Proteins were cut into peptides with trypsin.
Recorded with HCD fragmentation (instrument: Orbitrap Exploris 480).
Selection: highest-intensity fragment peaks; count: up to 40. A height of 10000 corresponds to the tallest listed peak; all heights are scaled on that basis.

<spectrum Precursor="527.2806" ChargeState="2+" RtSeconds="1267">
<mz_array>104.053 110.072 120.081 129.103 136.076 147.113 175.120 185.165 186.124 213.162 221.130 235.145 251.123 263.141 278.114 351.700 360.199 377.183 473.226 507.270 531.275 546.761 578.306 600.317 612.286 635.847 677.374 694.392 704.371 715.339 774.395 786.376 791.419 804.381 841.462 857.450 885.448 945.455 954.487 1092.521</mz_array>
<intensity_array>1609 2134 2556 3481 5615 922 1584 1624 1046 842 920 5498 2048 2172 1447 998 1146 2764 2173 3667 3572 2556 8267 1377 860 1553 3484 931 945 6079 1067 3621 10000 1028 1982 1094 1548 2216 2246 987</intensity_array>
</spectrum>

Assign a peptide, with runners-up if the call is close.
VYNVAFGQR
Match confidence: 0.99

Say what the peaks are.
175.120 [y1], 360.199 [y3], 507.270 [y4], 578.306 [y5], 677.374 [y6], 791.419 [y7], 954.487 [y8], 263.141 [b2], 377.183 [b3], 774.395 [y7-NH3], 235.145 [a2], 278.114 [internal YN], 120.081 [imm F], 136.076 [imm Y]
Further peaks fit a co-eluting peptide: VRSEGADAVMFGGYHPEASK [z=4] - 147.113 [y1], 531.275 [y5], 600.317 [b6], 715.339 [b7], 786.376 [b8], 885.448 [b9], 1092.521 [y10]